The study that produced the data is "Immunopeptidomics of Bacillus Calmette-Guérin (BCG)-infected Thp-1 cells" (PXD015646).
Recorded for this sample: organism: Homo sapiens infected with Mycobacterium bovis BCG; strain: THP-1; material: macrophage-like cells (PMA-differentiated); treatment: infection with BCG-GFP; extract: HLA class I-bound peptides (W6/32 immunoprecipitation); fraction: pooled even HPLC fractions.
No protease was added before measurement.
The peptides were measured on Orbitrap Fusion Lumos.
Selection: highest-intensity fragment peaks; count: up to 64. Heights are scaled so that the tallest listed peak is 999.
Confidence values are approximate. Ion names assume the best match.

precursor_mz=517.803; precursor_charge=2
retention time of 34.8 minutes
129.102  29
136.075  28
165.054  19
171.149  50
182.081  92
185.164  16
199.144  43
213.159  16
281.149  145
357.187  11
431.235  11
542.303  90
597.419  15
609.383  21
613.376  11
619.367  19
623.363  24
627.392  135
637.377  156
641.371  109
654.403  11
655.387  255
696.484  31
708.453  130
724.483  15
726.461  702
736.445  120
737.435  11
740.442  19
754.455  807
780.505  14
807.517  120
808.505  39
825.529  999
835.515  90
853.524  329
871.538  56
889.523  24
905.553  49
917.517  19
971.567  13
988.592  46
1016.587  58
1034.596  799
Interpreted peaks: y1 +Y at 182.081; y2 +V at 281.149; y8 at 905.553; b3 +EAR at 357.187; b5 +GK at 542.303; b6 +I at 655.387; b7 +V at 754.455; b8 +V at 853.524; b6-H2O at 637.377; b7-H2O at 736.445; b7-NH3 at 737.435; b8-H2O at 835.515; a6 at 627.392; a7 at 726.461; a8 at 825.529; parent at 1034.596; Imm-Y at 136.075
Best candidate: EARGKIVVY
Est. probability: 99%
Not ruled out: nothing close
Elemental formula: C47H79N13O13
Calculated mass: 1033.5920 Da
Intensity explained: 83%
Bonds covered: 6 of 8
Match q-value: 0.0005
Protein: Carboxypeptidase Q (CPQ, Q9Y646)
Position in protein: 165-173
Order taken from the database: A2-R3, G4-K5